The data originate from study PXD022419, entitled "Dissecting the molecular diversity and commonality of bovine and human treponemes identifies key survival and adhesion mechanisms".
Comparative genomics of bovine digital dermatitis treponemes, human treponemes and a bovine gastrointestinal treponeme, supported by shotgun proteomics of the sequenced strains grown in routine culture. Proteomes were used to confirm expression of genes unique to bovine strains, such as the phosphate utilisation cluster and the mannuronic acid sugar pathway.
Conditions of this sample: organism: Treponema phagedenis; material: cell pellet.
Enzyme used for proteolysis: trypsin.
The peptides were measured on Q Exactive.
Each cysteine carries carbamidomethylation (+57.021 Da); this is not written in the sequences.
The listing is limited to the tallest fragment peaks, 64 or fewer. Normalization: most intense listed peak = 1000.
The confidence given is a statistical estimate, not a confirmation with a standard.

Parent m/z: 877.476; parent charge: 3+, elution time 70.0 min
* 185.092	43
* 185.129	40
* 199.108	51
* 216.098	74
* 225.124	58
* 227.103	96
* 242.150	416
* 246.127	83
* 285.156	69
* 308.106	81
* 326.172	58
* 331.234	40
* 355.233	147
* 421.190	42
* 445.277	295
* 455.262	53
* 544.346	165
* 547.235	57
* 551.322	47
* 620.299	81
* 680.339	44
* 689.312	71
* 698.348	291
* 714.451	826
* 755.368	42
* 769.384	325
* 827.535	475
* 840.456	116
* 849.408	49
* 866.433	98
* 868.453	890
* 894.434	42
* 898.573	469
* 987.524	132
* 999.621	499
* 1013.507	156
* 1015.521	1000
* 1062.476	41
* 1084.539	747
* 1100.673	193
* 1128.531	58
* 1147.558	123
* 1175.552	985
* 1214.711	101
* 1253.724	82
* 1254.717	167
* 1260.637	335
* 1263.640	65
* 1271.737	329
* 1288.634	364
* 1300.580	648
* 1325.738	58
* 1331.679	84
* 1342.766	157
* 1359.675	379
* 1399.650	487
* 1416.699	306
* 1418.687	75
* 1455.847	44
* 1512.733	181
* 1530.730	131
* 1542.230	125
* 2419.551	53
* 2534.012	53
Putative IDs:
1. LSERPDAVFCLAGNTTAIGLVNAIK: 0.90
PTMs: only the fixed ones
Calculated mass: 2629.3898 Da
Matched intensity: 75%
Bonds covered: 16 of 24
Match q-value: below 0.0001
Order taken from the database: L1-D6, G19-L20, A23-K25
Fragment ions:
185.129 → LA internal
216.098 → NT internal
242.150 → LAG internal
285.156 → VNA internal
308.106 → FC internal
331.234 → y3
355.233 → AIGL internal
421.190 → FCL internal
445.277 → y4
544.346 → y5
680.339 → b12++
698.348 → b6
714.451 → y7
769.384 → b7
827.535 → y8
840.456 → a8
868.453 → b8
898.573 → y9
987.524 → a9
999.621 → y10
1015.521 → b9
1100.673 → y11
1147.558 → a10
1175.552 → b10
1214.711 → y12
1253.724 → y13-H2O
1254.717 → y13-NH3
1260.637 → a11
1271.737 → y13
1288.634 → b11
1325.738 → y14-NH3
1331.679 → a12
1342.766 → y14
1359.675 → b12
1416.699 → b13
1455.847 → y15
1512.733 → b14-H2O
1530.730 → b14